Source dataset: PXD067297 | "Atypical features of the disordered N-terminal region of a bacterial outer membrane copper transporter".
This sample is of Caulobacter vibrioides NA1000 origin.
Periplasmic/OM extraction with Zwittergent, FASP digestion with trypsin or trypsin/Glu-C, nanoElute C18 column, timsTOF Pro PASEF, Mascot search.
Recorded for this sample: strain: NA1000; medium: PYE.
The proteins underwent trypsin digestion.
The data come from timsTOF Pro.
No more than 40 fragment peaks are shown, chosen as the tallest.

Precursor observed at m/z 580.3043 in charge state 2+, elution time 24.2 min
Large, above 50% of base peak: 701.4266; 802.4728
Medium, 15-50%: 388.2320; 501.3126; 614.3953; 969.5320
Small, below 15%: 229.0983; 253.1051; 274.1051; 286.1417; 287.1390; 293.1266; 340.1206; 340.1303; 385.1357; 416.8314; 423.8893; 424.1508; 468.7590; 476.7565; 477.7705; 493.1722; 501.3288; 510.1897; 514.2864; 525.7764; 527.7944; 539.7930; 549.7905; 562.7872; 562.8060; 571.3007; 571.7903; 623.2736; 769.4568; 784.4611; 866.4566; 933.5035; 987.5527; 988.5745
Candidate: GDGQTSLINVR (99%)
Calculated mass: 1158.5993 Da | Bond coverage: 6 of 10 | Source protein: TonB-dependent receptor (CCNA_03248, A0A0H3CB68) | Residues: 464-474 | Species: Caulobacter vibrioides | Precursor neutral mass: 1158.594 Da | Specificity: one end was not made by the enzyme | Order taken from the database: G1-D2, G3-Q4, N9-R11
Interpreted peaks: b4-H2O (340.1206), y3 (388.2320), y4 (501.3126), p-H2O++ (571.3007), p-NH3++ (571.7903), y5 (614.3953), y6 (701.4266), y7-H2O (784.4611), y7 (802.4728), y9 (987.5527)